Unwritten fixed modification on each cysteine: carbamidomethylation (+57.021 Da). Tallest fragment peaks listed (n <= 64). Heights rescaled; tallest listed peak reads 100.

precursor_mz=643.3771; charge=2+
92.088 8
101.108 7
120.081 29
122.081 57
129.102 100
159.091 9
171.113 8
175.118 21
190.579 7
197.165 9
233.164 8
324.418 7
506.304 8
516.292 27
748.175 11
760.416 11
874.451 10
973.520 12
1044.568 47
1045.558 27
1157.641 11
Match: KLAVNMIPFPR
Probability correct: 0.99
Runners-up: nothing close
Mods: none
Molecular formula: C60H100N16O13S
Monoisotopic mass: 1284.7376 Da
Bond coverage: 7 of 10
Stretches of unproven order: M6-I7, P8-P10
Peaks accounted for:
  1044.568 y9
  120.081 immonium F
  516.292 y4
  175.118 y1
  973.520 y8
  760.416 y6
  1157.641 y10
  874.451 y7
  171.113 internal AV
  101.108 a1

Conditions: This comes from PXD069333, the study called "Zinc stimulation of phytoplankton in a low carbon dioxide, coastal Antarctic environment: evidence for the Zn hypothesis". Recorded for this sample: organism: marine phytoplankton community (marine metagenome); material: seawater particulate biomass on GFF filter; setting: coastal Antarctic surface ocean, shipboard incubation; treatment: zinc. The protease used was trypsin. Data were collected on Orbitrap Fusion.